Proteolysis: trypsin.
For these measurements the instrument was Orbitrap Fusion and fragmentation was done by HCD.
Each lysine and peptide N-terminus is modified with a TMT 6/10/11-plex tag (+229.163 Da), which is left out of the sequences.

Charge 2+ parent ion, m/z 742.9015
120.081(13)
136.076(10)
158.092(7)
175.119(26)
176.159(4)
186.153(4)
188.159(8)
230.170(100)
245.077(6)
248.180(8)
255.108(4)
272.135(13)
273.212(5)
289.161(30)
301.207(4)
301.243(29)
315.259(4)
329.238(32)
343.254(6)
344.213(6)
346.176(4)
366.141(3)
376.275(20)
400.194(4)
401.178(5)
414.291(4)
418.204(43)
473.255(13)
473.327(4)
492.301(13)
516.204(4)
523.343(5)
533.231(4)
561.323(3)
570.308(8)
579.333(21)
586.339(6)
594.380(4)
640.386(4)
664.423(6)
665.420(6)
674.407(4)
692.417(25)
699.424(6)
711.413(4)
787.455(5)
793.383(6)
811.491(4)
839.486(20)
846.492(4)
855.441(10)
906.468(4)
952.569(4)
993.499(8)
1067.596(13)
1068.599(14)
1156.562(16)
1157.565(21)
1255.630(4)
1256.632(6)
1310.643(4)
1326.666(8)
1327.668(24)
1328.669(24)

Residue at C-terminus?
R = arginine.

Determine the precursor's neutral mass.
Mass (neutral) 1483.788 Da, computed as (m/z − 1.00728) × 2.

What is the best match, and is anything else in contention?
- VYSLFLDENR | very high, 99%

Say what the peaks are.
- 120.081: imm(F)
- 136.076: imm(Y)
- 158.092: y1-NH3
- 175.119: y1
- 230.170: tag ion
- 245.077: internal DE
- 272.135: y2-NH3
- 289.161: y2
- 301.243: a1
- 329.238: b1
- 400.194: y3-H2O
- 401.178: y3-NH3
- 418.204: y3
- 492.301: b2
- 516.204: y4-NH3
- 533.231: y4
- 561.323: b3-H2O
- 579.333: b3
- 664.423: a4
- 674.407: b4-H2O
- 692.417: b4
- 793.383: y6
- 811.491: a5
- 839.486: b5
- 906.468: y7
- 952.569: b6
- 993.499: y8
- 1067.596: b7
- 1068.599: b7 isotope
- 1156.562: y9
- 1157.565: y9 isotope